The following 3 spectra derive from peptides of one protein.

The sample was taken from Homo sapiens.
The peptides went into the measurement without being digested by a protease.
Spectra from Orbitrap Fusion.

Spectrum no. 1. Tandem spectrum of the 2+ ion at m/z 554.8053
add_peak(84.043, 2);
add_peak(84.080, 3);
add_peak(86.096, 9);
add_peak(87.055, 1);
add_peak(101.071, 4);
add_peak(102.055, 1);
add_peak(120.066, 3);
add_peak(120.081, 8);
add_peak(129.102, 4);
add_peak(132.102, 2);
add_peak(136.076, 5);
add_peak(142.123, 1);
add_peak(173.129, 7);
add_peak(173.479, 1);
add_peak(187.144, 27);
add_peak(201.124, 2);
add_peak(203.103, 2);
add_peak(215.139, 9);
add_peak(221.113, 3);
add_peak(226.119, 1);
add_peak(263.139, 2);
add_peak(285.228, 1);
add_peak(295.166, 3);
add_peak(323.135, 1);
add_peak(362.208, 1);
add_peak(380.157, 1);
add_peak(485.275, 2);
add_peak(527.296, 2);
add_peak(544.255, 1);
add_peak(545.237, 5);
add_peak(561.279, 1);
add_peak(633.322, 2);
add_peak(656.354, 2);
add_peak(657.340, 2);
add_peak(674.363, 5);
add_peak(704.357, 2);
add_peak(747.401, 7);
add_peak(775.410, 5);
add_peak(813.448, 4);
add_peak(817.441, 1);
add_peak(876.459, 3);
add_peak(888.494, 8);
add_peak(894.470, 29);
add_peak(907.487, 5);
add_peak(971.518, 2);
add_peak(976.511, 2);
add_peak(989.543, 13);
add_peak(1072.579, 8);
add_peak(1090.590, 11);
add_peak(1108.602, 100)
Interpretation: TLFGNNKLTT
Certainty: confident
Fragment ions: 84.080 imm K-NH3, 86.096 imm L/I, 87.055 imm N, 102.055 y(1)-H2O, 120.066 y(1), 120.081 imm F, 187.144 a(2), 203.103 y(2)-H2O, 215.139 b(2), 221.113 y(2), 362.208 b(3), 747.401 y(7), 775.410 b(7), 876.459 y(8)-H2O, 888.494 b(8), 894.470 y(8), 989.543 b(9), 1108.602 parent

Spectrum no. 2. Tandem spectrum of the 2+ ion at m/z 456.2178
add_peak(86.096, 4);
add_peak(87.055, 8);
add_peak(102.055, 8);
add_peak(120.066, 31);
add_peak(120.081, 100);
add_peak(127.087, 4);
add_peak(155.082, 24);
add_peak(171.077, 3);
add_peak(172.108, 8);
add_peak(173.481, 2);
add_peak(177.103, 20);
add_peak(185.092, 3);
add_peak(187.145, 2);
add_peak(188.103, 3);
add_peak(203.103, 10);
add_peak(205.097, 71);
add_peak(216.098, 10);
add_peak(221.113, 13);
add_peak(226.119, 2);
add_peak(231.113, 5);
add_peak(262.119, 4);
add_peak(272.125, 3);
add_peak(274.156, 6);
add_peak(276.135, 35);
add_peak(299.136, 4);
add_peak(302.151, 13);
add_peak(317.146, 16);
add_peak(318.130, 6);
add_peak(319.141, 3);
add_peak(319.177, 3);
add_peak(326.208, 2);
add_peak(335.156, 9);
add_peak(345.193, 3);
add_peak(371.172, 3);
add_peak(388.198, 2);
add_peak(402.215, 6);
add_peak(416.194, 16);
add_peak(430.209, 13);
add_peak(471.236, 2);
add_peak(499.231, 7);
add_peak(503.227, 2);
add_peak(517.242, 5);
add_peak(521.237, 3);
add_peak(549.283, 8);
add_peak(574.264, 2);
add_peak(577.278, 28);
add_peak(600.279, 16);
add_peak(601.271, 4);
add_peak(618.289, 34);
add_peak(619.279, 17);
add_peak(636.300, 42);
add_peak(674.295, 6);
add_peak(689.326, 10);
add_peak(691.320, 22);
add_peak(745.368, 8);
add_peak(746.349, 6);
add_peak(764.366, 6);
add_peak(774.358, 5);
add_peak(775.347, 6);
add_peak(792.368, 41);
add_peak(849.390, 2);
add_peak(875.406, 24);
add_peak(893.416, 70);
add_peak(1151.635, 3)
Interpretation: FGAPGFNTT
Certainty: confident
Fragment ions: 87.055 imm N, 102.055 y(1)-H2O, 120.066 y(1), 120.081 imm F, 127.087 int PG-CO, 155.082 int PG, 177.103 a(2), 188.103 int NT-CO, 203.103 y(2)-H2O, 205.097 b(2), 216.098 int NT, 221.113 y(2), 226.119 int GAP, 262.119 int FN, 276.135 b(3), 302.151 int PGF, 317.146 y(3)-H2O, 318.130 y(3)-NH3, 319.141 int GFN, 335.156 y(3), 402.215 a(5), 416.194 int PGFN, 430.209 b(5), 517.242 int PGFNT, 521.237 y(5)-H2O, 549.283 a(6), 577.278 b(6), 618.289 y(6)-H2O, 619.279 y(6)-NH3, 636.300 y(6), 674.295 b(7)-NH3, 689.326 y(7)-H2O, 691.320 b(7), 746.349 y(8)-H2O, 774.358 b(8)-H2O, 775.347 b(8)-NH3, 792.368 b(8)

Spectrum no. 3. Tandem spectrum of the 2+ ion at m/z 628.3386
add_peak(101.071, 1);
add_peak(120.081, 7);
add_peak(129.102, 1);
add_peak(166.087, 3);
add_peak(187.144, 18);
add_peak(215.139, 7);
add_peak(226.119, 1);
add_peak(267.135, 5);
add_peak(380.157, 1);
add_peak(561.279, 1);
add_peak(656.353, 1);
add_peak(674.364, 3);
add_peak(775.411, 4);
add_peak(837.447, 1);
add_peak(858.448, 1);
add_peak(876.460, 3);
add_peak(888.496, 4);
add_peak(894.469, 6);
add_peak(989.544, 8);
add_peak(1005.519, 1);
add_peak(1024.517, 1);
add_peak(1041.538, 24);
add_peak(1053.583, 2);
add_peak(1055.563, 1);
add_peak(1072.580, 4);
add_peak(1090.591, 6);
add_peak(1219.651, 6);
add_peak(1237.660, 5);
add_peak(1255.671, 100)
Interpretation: TLFGNNKLTTF
Certainty: confident
Fragment ions: 120.081 imm F, 166.087 y(1), 187.144 a(2), 215.139 b(2), 267.135 y(2), 775.411 b(7), 837.447 y(7), 876.460 y(8)-H2O, 888.496 b(8), 894.469 y(8), 989.544 b(9), 1024.517 y(9)-NH3, 1041.538 y(9), 1072.580 b(10)-H2O, 1090.591 b(10), 1255.671 parent

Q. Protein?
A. Nuclear pore complex protein Nup98-Nup96 (NUP98, P52948).